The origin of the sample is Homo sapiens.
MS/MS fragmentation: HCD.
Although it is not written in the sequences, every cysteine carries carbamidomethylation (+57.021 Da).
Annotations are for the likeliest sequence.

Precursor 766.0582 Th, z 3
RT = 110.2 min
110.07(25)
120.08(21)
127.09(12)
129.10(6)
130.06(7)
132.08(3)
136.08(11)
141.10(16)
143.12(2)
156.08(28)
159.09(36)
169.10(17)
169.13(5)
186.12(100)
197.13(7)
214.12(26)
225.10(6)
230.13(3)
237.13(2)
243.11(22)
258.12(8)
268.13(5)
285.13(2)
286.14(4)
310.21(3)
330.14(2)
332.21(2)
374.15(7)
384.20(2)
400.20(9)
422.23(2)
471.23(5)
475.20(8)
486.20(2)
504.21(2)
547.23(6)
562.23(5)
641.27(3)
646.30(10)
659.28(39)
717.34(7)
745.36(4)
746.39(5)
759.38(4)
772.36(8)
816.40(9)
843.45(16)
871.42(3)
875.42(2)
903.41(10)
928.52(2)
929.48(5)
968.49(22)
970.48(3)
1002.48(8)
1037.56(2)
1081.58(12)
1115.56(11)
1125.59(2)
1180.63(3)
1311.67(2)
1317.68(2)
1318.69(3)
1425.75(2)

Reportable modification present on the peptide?
None.

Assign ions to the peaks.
{"110.07": "immonium H", "120.08": "immonium F", "156.08": "y1", "159.09": "immonium W", "169.13": "PV-CO internal", "186.12": "a2", "197.13": "PV internal", "214.12": "b2", "225.10": "y2-H2O", "230.13": "WA-CO internal", "237.13": "HV internal", "243.11": "y2", "258.12": "WA internal", "285.13": "FH internal", "286.14": "AVD internal", "310.21": "VLP internal", "330.14": "y6²⁺", "374.15": "y3", "384.20": "FHV internal", "400.20": "b3", "471.23": "b4", "475.20": "y4", "504.21": "PSTMS internal", "547.23": "DFFH internal", "562.23": "y5", "641.27": "y6-H2O", "659.28": "y6", "772.36": "y7", "871.42": "y8", "968.49": "y9", "1081.58": "y10", "1180.63": "y11", "1311.67": "b11-NH3", "1317.68": "y12", "1318.69": "y12 isotope", "1425.75": "b12"}

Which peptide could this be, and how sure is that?
NVWAVDFFHVLPVLPSTMSH
Match probability: 99%

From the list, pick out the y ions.
y1, y2, y3, y4, y5, y6, y7, y8, y9, y10, y11 and y12.

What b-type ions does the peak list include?
b2, b3, b4 and b12.

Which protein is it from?
Reelin (RELN, P78509), residues 551 to 570.

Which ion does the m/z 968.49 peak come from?
m/z 968.49 is assigned as y9, that is, the last 9 residues (PVLPSTMSH), charge 1+.